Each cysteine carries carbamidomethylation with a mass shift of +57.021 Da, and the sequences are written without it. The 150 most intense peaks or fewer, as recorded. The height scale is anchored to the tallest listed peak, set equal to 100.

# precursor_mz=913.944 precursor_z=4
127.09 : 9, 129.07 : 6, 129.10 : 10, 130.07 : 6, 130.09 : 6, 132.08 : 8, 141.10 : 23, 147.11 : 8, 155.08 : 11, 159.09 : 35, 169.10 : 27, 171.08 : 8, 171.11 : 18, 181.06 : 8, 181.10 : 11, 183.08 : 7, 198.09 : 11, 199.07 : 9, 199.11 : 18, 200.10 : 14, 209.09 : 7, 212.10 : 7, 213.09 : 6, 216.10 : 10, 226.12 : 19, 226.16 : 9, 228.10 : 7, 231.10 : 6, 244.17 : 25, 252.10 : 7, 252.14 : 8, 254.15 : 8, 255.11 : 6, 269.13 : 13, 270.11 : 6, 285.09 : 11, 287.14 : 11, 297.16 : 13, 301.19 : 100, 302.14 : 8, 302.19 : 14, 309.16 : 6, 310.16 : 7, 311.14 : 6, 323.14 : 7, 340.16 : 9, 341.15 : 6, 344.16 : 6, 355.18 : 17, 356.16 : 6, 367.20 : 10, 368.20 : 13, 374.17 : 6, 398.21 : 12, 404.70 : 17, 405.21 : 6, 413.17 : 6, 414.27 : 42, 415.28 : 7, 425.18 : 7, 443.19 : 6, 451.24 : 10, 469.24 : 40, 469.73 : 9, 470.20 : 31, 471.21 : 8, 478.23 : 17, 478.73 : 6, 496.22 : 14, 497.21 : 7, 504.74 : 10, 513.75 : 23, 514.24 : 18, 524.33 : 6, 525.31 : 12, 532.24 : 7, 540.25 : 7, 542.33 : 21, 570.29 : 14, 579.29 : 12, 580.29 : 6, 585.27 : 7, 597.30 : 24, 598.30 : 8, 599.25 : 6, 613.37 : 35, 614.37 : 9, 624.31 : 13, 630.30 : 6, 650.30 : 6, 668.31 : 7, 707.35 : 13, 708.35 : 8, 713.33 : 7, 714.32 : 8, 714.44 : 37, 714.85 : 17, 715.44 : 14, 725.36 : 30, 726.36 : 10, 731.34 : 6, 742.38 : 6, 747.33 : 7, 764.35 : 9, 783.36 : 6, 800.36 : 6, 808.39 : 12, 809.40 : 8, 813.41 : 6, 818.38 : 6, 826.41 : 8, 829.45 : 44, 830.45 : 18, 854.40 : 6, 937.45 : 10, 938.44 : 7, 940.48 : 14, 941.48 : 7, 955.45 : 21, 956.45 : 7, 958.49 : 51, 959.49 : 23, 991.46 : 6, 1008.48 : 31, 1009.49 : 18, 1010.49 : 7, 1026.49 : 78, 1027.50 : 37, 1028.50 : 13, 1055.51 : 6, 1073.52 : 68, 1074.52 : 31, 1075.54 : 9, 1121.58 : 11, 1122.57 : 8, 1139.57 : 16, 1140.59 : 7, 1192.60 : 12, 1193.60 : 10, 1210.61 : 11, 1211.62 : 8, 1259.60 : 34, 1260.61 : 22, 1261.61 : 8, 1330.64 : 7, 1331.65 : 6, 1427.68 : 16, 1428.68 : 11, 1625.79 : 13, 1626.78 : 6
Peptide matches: {"TPQAAQQTEALASTGSQAQSAPTPAWDEDTAQIGPK": 0.99}
Modifications: none
Theoretical neutral mass: 3651.7289 Da
Explained intensity: 69%
Organism: Homo sapiens
Neutral mass: 3651.747 Da
Order not shown by the fragments: T1-P2, Q3-Q6, S13-A21, P22-T23, D29-T30
Annotation: 147.11 y1, 244.17 y2, 301.19 y3, 414.27 y4, 542.33 y5, 613.37 y6, 829.45 y8, 958.49 y9, 1073.52 y10, 1259.60 y11, 630.30 y11^2+, 1330.64 y12, 1427.68 y13, 1625.79 y15, 813.41 y15^2+, 199.11 b2, 597.30 b6, 725.36 b7, 826.41 b8, 955.45 b9, 1026.49 b10, 1139.57 b11, 1210.61 b12, 129.10 y1-18, 130.09 y1-17, 226.16 y2-18, 525.31 y5-17, 940.48 y9-18, 1055.51 y10-18, 181.10 b2-18, 309.16 b3-18, 451.24 b5-18, 579.29 b6-18, 707.35 b7-18, 808.39 b8-18, 937.45 b9-18, 1008.48 b10-18, 1192.60 b12-18, 171.11 a2, 127.09 int. GP-28, 141.10 int. AP-28, 155.08 int. GP, 169.10 int. AP, 198.09 int. SQ-18, 200.10 int. QA, 213.09 int. TE-18, 216.10 int. SQ, 226.12 int. PQ, 231.10 int. TE, 269.13 int. SQA-18, 287.14 int. SQA, 297.16 int. PQA, 302.14 int. TEA, 344.16 int. GSQA, 355.18 int. PAW, 367.20 int. APTP, 374.17 int. TGSQ, 599.25 int. PAWDE, 624.31 int. PQAAQQ, 668.31 int. PTPAWD, 159.09 imm(W), 302.19 y3 M+1, 415.28 y4 M+1, 580.29 b6-18 M+1, 598.30 b6 M+1, 614.37 y6 M+1, 726.36 b7 M+1, 809.40 b8-18 M+1, 830.45 y8 M+1, 938.44 b9-18 M+1, 941.48 y9-18 M+1, 956.45 b9 M+1, 959.49 y9 M+1, 1009.49 b10-18 M+1, 1010.49 b10-18 M+2, 1027.50 b10 M+1, 1028.50 b10 M+2, 1074.52 y10 M+1, 1193.60 b12-18 M+1, 1211.62 b12 M+1, 1260.61 y11 M+1, 1261.61 y11 M+2, 1331.65 y12 M+1, 1428.68 y13 M+1, 1626.78 y15 M+1

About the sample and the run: This sample is of Homo sapiens origin. The digest was prepared with trypsin. Fragmentation used: HCD.